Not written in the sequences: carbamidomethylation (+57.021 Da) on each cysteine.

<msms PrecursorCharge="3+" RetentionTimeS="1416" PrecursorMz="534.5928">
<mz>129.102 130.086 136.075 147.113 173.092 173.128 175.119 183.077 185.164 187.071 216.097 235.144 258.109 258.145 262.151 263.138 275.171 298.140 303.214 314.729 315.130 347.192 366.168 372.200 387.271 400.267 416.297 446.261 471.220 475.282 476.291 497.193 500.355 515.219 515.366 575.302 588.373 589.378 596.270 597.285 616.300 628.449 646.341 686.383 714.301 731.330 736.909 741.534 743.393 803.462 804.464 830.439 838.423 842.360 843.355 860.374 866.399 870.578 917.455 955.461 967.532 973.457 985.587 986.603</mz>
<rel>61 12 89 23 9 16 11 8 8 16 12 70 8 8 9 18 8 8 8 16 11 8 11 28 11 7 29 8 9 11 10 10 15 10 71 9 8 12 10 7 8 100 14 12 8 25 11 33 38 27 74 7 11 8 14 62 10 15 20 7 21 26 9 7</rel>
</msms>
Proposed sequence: EAGEQVASSPAEVAEK
Confidence: 0.99
Could also be: none
Precursor error: -0.9 ppm
Cleavages seen: 8 of 15
From protein: 3-hydroxyisobutyrate dehydrogenase, mitochondrial (Hibadh, Q99L13)
Residues: 79-94
Taxon: Mus musculus
Assigned peaks: 147.113 -> y1, 347.192 -> y3, 446.261 -> y4, 575.302 -> y5, 646.341 -> y6, 743.393 -> y7, 372.200 -> y7^2, 917.455 -> y9, 258.109 -> b3, 129.102 -> y1-18, 130.086 -> y1-17, 258.145 -> y2-18, 183.077 -> b2-18, 596.270 -> b6-18, 842.360 -> b9-17, 173.092 -> a2
Likely also present: KTSGNQDEILVIRK, charge 3, m/z 534.30; its peaks: 303.214 -> y2, 416.297 -> y3, 515.366 -> y4, 628.449 -> y5, 731.330 -> b7, 741.534 -> y6, 860.374 -> b8, 870.578 -> y7, 973.457 -> b9

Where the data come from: The study covers Homo sapiens and Mus musculus. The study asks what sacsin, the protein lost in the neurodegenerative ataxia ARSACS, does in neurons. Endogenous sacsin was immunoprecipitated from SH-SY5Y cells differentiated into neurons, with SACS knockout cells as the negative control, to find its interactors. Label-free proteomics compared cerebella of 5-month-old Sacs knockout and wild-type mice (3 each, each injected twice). Experimental condition: strain: C57BL/6; material: cerebellum; genotype: wild type; extract: whole tissue lysate (8 M urea); method: Orbitrap Exploris 480. Peptides were generated by digestion with trypsin. Fragmentation method: HCD.